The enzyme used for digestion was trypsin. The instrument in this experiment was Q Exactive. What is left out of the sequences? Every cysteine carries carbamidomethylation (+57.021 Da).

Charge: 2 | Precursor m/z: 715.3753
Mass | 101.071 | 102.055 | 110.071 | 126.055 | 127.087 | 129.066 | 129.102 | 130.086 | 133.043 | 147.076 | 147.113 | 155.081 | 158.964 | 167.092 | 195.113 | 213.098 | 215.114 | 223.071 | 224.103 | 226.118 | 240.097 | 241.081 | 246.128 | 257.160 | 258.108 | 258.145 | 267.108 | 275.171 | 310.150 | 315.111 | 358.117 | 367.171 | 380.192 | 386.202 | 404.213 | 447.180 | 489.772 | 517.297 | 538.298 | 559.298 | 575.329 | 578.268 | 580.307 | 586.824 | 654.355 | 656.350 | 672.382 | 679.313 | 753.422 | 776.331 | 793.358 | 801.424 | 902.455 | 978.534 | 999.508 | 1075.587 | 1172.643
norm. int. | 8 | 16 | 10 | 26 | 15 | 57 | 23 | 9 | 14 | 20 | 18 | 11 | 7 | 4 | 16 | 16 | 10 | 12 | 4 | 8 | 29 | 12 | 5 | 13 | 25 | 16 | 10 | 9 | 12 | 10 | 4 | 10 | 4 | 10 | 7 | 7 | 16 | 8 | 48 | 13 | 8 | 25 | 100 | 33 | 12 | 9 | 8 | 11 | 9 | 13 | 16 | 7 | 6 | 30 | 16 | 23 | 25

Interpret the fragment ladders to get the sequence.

Precursor at m/z 715.3753 and 2+, hence neutral mass 1428.736 Da.

We read the y series from the C-terminus, starting from water plus a proton (19.018):
y1 147.113: +128.095 = K
y2 275.171: +128.058 = Q
y3 404.213: +129.042 = E
y4 517.297: +113.084 = L/I
y5 654.355: +137.058 = H
y6 753.422: +99.067 = V
y8 978.534: +225.112 = possibly P + Q
y9 1075.587: +97.053 = P
y10 1172.643: +97.056 = P
The whole peptide (MH+) lies 257.10 above the last y ion, matching possibly A + W, or C(+57.02) + P, or E + Q

Partial sequence: [gap 257.10]PP[gap 225.112]VHLEQK. Any L could be I.

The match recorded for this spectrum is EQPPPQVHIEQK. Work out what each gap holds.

257.10 = EQ (calculated 257.101)
225.112 = PQ (calculated 225.111)
Peptide mass: 1428.736 Da (calculated).

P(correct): 99%
Ion assignments:
| m/z | ion |
|---|---|
| 101.071 | imm. Q |
| 102.055 | a1 |
| 110.071 | imm. H |
| 129.102 | y1-H2O |
| 130.086 | y1-NH3 |
| 147.113 | y1 |
| 240.097 | b2-H2O |
| 241.081 | b2-NH3 |
| 257.160 | y2-H2O |
| 258.108 | b2 |
| 258.145 | y2-NH3 |
| 275.171 | y2 |
| 380.192 | HIE internal |
| 386.202 | y3-H2O |
| 404.213 | y3 |
| 489.772 | y8^2 |
| 517.297 | y4 |
| 538.298 | y9^2 |
| 559.298 | PPQVH internal |
| 575.329 | PQVHI internal |
| 586.824 | y10^2 |
| 654.355 | y5 |
| 656.350 | PPPQVH internal |
| 672.382 | PPQVHI internal |
| 753.422 | y6 |
| 978.534 | y8 |
| 1075.587 | y9 |
| 1172.643 | y10 |